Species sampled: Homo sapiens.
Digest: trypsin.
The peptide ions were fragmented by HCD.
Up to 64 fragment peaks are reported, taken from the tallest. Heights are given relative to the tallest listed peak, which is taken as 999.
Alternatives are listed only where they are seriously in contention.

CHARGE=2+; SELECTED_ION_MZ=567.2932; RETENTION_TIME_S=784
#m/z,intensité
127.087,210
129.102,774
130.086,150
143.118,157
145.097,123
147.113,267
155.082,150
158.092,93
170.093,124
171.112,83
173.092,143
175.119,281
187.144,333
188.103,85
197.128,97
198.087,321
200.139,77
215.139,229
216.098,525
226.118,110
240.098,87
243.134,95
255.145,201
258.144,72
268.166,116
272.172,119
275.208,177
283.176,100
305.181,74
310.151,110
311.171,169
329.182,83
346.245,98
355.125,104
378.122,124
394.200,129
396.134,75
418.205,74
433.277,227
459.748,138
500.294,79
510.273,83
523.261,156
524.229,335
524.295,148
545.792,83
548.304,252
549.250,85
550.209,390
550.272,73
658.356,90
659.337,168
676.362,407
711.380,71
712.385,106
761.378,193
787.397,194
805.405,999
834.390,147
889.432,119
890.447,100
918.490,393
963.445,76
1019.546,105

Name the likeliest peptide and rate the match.
[Carbamyl]-ATLEQDSAKK
Probability correct: 0.99
Competing matches: nothing close

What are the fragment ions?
{"y7": 805.405, "y1-H2O": 129.102, "b2": 216.098, "y6": 676.362, "y8": 918.490, "int TL-CO": 187.144, "b2-H2O": 198.087, "y1": 147.113, "y5": 548.304, "int TL": 215.139, "y4": 433.277, "y7-H2O": 787.397, "y2": 275.208, "b3-H2O": 311.171, "y6-NH3": 659.337, "y1-NH3": 130.086, "y8^2+": 459.748, "y7-H2O^2+": 394.200, "y3": 346.245, "int TL-H2O": 197.128, "int LE": 243.134, "y6-H2O": 658.356, "a2": 188.103, "y9^2+": 510.273, "b3": 329.182, "int AK": 200.139}